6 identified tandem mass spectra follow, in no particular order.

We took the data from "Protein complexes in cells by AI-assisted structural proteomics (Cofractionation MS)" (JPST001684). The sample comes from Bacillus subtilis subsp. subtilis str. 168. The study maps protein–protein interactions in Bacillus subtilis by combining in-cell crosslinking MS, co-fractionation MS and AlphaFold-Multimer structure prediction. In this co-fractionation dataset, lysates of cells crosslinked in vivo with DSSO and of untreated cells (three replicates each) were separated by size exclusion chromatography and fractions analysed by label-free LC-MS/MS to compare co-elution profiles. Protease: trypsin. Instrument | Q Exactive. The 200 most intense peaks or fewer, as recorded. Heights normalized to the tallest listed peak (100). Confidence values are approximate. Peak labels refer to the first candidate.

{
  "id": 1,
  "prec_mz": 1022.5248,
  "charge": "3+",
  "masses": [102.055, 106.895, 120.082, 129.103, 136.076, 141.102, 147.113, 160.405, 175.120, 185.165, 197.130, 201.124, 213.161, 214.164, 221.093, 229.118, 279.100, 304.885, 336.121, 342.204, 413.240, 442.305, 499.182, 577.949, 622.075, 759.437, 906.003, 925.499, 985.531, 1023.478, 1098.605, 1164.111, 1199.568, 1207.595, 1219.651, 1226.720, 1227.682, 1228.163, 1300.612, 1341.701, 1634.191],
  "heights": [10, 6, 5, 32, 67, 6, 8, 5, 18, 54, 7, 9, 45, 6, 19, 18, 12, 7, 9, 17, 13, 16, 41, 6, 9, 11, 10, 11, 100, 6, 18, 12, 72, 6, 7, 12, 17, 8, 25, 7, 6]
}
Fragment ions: 102.06: imm(E) | 136.08: imm(Y) | 175.12: y1 | 221.09: b2 | 336.12: internal GYD | 342.20: internal EIV | 499.18: b4 | 759.44: y7 | 906.00: y17^2 | 985.53: y9 | 1098.61: y10 | 1226.72: y11 | 1341.70: y24^2
Top candidate: YGYDIQC[+71.0371]EIVGEDGIIKLPEPSSISLR, probable

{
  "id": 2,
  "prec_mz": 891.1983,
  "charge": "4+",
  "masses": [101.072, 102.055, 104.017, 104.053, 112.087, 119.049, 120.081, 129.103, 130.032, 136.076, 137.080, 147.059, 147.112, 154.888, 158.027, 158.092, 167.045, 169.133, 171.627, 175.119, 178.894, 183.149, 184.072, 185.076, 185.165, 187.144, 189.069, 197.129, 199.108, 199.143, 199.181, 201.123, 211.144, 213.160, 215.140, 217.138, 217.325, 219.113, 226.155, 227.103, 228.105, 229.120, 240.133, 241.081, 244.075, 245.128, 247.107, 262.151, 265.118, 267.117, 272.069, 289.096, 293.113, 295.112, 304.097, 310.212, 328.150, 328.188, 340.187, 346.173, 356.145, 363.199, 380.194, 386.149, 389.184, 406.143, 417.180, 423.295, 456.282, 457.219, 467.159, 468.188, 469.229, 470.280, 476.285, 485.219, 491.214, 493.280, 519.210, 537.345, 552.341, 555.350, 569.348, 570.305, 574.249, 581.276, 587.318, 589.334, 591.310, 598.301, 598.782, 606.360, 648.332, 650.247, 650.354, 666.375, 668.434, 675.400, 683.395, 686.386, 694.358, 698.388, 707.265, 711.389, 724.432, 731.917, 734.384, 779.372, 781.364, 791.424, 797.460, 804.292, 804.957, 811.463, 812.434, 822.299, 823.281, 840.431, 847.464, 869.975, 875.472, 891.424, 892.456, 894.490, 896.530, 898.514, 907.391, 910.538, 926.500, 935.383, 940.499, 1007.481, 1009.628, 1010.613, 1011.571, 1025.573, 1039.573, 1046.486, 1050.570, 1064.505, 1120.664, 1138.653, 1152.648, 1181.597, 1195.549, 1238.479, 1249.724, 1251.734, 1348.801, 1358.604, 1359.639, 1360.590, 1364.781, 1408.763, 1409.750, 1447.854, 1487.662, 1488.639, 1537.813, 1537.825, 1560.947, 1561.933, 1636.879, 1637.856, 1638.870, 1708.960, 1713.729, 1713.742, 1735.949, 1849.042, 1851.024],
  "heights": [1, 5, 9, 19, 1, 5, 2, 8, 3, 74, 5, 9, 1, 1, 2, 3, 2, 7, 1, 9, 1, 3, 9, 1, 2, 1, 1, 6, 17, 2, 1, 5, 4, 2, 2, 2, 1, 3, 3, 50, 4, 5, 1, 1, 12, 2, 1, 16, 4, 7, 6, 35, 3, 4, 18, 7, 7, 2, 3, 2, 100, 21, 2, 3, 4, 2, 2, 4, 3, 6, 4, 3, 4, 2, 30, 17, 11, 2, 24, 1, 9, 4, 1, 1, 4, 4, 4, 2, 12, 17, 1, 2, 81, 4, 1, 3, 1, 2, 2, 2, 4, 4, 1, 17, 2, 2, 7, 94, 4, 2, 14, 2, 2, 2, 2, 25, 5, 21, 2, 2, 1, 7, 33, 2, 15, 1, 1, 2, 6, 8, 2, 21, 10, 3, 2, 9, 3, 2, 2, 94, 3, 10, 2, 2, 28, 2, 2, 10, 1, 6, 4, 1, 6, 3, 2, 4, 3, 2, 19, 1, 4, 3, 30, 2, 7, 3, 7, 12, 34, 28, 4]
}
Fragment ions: 102.06: imm(E) | 104.05: imm(M) | 112.09: imm(R-NH3) | 136.08: imm(Y) | 137.08: imm(Y) M+1 | 147.06: a1 | 158.09: y1-NH3 | 169.13: internal PV-CO | 175.12: y1 | 183.15: internal PI-CO | 185.17: internal VL-CO | 187.14: internal IT-CO | 189.07: internal MG | 197.13: internal PV | 199.11: internal EP-CO | 199.14: internal VV | 201.12: internal VE-CO | 211.14: internal PI | 213.16: internal VL | 215.14: internal IT | 227.10: internal EP | 228.11: internal EP M+1 | 229.12: internal VE | 245.13: y2-NH3 | 262.15: y2 | 265.12: internal EY-CO | 267.12: internal YM-CO | 272.07: b2-NH3 | 289.10: b2 | 293.11: internal EY | 295.11: internal YM | 304.10: internal MGD | 310.21: internal PVL | 328.19: internal VEV | 340.19: internal LEP | 346.17: y3-NH3 | 356.15: internal PEE | 363.20: y3 | 386.15: b3 | 417.18: internal MGDI | 423.30: internal PVLL | 456.28: internal KVEV | 457.22: a4 | 467.16: internal YMGD | 468.19: b4-NH3 | 469.23: internal IPEE | 470.28: internal PIMK | 476.29: y4 | 485.22: b4 | 519.21: internal PEEY | 552.34: internal PVLLE | 569.35: internal PIMKV | 570.31: a5 | 581.28: b5-NH3 | 591.31: y5 | 598.30: b5 | 648.33: y6 | 650.25: internal PEEYM | 683.40: a6 | 694.36: b6-NH3 | 698.39: internal PIMKVE | 711.39: b6 | 779.37: y7 | 812.43: a7 | 840.43: b7 | 1007.48: y9 | 1046.49: y10-H2O | 1050.57: b9 | 1064.51: y10 | 1181.60: b10 | 1195.55: y11 | 1358.60: y12 | 1408.76: b12 | 1487.66: y13 | 1537.81: b13 | 1636.88: b14 | 1713.74: y15 | 1735.95: b15 | 1849.04: b16
Top candidate: C[+71.0371]NPVLLEPIMKVEVVIPEEYMGDIMGDITSR, probable

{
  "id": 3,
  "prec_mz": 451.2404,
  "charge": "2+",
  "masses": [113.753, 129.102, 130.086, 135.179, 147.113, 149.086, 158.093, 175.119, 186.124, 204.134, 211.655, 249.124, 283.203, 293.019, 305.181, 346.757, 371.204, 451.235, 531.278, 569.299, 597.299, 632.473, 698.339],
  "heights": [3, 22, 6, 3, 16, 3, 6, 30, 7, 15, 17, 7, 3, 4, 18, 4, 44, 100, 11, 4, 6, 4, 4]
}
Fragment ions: 129.10: y1-H2O | 130.09: y1-NH3 | 147.11: y1 | 186.12: y2-H2O | 204.13: y2 | 305.18: y3 | 371.20: b3 | 531.28: y5 | 597.30: b5
Top candidate: RVDPETGK, secure
Precursor mass error: -0.3 ppm; Explained intensity: 43%; Residues the ladder does not order: R1-D3, P4-E5

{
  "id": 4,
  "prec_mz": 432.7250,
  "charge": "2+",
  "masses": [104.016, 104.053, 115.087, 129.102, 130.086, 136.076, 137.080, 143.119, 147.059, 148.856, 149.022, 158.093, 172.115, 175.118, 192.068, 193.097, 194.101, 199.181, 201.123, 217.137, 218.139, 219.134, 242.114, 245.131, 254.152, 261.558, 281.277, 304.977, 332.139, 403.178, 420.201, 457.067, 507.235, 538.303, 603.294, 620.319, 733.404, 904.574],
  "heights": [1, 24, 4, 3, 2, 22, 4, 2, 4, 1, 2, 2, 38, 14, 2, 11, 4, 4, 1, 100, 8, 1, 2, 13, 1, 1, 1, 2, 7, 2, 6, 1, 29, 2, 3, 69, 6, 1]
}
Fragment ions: 104.05: imm(M) | 158.09: y1-NH3 | 175.12: y1 | 201.12: internal LS | 217.14: a2 | 218.14: a2 M+1 | 245.13: b2 | 332.14: y2-NH3 | 403.18: y3-NH3 | 420.20: y3 | 507.24: y4 | 603.29: y5-NH3 | 620.32: y5 | 733.40: y6
Top candidate: MILSAC[+71.0371]R, probable

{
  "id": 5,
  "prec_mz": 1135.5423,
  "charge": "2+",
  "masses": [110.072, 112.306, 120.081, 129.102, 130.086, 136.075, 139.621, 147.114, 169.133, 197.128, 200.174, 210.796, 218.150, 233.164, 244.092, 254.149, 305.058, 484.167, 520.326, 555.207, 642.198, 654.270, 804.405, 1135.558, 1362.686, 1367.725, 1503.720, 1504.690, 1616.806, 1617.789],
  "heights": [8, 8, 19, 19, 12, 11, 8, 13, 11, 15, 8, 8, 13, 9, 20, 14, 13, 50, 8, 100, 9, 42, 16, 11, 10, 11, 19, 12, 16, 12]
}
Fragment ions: 129.10: y1-H2O | 130.09: y1-NH3 | 147.11: y1 | 244.09: internal DQ | 484.17: b4 | 555.21: b5 | 654.27: b6 | 1503.72: y13 | 1616.81: y14
Top candidate: (pyro)-QEDQAVIAAAEELDKDDWLK, probable
Precursor mass error: -2.2 ppm; Explained intensity: 56%; Residues the ladder does not order: Q1-Q4, A8-L19

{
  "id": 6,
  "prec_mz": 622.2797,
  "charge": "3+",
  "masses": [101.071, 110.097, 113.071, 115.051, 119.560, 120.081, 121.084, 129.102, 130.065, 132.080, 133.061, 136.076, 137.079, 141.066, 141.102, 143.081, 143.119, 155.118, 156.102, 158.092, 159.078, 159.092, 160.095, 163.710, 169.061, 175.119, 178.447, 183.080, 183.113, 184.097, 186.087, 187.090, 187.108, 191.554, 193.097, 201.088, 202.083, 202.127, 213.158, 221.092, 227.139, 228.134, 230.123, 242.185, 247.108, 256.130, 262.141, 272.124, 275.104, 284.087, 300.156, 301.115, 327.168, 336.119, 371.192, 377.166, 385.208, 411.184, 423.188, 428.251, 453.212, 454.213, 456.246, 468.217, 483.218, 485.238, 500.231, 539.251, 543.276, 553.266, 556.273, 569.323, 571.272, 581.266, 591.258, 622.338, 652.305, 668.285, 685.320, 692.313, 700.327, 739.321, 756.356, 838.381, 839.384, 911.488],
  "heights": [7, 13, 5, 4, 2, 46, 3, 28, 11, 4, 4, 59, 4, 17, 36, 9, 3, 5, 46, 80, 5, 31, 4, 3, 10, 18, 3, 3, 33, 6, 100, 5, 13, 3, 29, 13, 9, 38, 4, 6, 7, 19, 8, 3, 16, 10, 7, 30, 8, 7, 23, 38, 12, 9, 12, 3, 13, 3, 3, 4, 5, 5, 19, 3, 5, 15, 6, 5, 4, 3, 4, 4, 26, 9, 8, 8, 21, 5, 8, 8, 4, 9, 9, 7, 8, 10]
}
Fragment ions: 101.07: imm(Q) | 120.08: imm(F) | 121.08: imm(F) M+1 | 129.10: y1-H2O | 136.08: imm(Y) | 137.08: imm(Y) M+1 | 193.10: a2 | 221.09: b2 | 262.14: y2 | 336.12: b3 | 377.17: y3 | 411.18: y7-H2O^2 | 468.22: y8-H2O^2 | 591.26: y5 | 692.31: y6 | 756.36: y13-H2O^2 | 839.38: y7
Top candidate: GYDVQYVSNFTDVDDK, probable
Precursor mass error: +0.5 ppm; Explained intensity: 21%; Residues the ladder does not order: G1-Y2, V4-N9, D12-V13, D15-K16